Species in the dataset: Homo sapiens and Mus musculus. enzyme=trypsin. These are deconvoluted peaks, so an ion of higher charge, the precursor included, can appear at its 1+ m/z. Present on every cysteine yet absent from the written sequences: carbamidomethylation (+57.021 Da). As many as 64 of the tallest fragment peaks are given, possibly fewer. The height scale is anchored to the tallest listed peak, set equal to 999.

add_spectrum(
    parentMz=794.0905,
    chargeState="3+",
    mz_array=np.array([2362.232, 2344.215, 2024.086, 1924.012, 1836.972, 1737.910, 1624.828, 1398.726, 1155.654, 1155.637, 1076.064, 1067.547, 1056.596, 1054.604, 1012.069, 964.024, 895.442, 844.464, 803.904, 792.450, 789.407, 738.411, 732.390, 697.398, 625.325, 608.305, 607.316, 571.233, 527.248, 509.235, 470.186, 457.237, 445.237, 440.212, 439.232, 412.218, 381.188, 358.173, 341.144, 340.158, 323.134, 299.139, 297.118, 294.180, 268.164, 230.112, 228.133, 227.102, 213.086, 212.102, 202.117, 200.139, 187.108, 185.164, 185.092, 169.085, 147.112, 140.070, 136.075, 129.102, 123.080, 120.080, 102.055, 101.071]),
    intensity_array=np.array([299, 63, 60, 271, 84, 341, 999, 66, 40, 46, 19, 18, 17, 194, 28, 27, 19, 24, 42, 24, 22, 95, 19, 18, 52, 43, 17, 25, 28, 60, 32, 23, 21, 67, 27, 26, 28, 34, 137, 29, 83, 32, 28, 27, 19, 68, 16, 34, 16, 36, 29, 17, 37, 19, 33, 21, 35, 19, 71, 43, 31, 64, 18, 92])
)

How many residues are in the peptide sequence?
It contains 21 residues.

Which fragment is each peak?
y1 +K (147.112), y2 +F (294.180), y5 +KQF (697.398), y6 +F (844.464), y8 +PL (1054.604), y9 +T (1155.654), y12 +GGE (1398.726), y14 +PE (1624.828), y15 +L (1737.910), y16 +V (1836.972), y17 +S (1924.012), y19^2 +QV (1076.064), b2 +QT (230.112), b3 +Q (358.173), b4 +V (457.237), y1-H2O (129.102), y14-H2O^2 (803.904), y19-NH3^2 (1067.547), b2-H2O (212.102), b2-NH3 (213.086), b3-H2O (340.158), b3-NH3 (341.144), b4-H2O (439.232), b4-NH3 (440.212), b5-NH3 (527.248), b6-H2O (625.325), b7-H2O (738.411), a1 (101.071), a2 (202.117), internal VS (187.108), internal QV-CO (200.139), internal PE (227.102), internal QV (228.133), internal PEGGE (470.186), internal PEGGET (571.233), imm. E (102.055), imm. F (120.080)

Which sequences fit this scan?
QTQVSVLPEGGETPLFKQFFK
Chance of being right: 99%

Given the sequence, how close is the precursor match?
We calculate m/z 794.0898, so the error is +0.9 ppm.

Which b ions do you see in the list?
b2, b3 and b4.

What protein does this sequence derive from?
Gelsolin (GSN, P06396, Homo sapiens), residues 374 to 394; number of other genes with the same peptide: 2.

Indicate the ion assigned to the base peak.
m/z 1624.828 represents y14, namely the last 14 residues (PEGGETPLFKQFFK), charge 1+.